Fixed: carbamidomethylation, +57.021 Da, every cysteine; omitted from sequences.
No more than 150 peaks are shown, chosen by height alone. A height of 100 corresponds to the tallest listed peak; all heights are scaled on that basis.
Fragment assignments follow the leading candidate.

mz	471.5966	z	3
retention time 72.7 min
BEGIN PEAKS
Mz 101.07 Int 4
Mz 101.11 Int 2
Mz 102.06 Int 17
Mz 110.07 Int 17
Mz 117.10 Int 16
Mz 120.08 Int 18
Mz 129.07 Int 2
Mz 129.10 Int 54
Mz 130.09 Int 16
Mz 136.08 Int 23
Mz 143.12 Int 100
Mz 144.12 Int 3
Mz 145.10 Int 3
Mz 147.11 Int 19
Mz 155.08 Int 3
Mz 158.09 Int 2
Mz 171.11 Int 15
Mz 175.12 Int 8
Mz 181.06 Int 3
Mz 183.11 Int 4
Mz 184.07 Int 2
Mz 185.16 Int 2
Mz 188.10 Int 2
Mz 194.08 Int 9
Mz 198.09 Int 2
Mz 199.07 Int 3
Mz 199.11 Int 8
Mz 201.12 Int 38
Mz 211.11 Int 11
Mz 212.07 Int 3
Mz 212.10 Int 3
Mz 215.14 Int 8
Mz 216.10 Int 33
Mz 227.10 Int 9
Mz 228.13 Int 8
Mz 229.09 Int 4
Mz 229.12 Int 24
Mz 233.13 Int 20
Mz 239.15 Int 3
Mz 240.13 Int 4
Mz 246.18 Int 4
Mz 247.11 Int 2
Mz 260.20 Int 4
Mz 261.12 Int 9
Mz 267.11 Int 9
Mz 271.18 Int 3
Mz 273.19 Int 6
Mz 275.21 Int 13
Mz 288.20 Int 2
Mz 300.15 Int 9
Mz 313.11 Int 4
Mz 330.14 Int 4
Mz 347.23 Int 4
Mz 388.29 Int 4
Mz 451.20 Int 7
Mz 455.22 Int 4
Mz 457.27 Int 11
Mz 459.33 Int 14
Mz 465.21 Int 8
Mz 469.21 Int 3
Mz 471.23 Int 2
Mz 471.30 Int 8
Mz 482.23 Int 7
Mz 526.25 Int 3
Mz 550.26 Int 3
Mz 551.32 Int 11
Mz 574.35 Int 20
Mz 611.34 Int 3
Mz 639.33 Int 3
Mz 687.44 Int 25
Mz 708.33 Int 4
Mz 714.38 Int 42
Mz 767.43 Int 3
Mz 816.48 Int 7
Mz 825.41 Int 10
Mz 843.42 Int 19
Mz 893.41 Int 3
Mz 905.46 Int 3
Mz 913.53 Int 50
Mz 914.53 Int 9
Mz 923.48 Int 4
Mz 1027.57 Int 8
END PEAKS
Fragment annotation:
147.11 → y1 +K
275.21 → y2 +K
388.29 → y3 +L
459.33 → y4 +A
574.35 → y5 +D
687.44 → y6 +L
816.48 → y7 +E
913.53 → y8 +P
457.27 → y8^2+
1027.57 → y9 +N
171.11 → b2 +GL
129.10 → y1-H2O
130.09 → y1-NH3
482.23 → b5-H2O
708.33 → b7-H2O
143.12 → a2
300.15 → int LDA
330.14 → int TNN
526.25 → int PELDA
639.33 → int PELDAL
101.11 → Imm-K
102.06 → Imm-E
144.12 → a2 isotope
914.53 → y8 isotope
Best match: GLTNNPELDALKK
Reliability: 99%
Alternatives: none close
Modifications: none
Elemental formula: C61H105N17O21
Monoisotopic mass: 1411.7671 Da
Precursor mass error: +0.6 ppm
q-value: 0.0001
From protein: glycine hydroxymethyltransferase (PBANKA_1450200, A0A509B1C2)
Neutral mass: 1411.768 Da
Order taken from the database: G1-L2, T3-N4
Looks chimeric with: VEYGFTVK, 2+, precursor 471.75. Ions: b2 229.12, y2 246.18, y3 347.23, y5 551.32, y6 714.38, y7 843.42

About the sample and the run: Proteolytic enzyme: trypsin. MS used: Q Exactive Plus.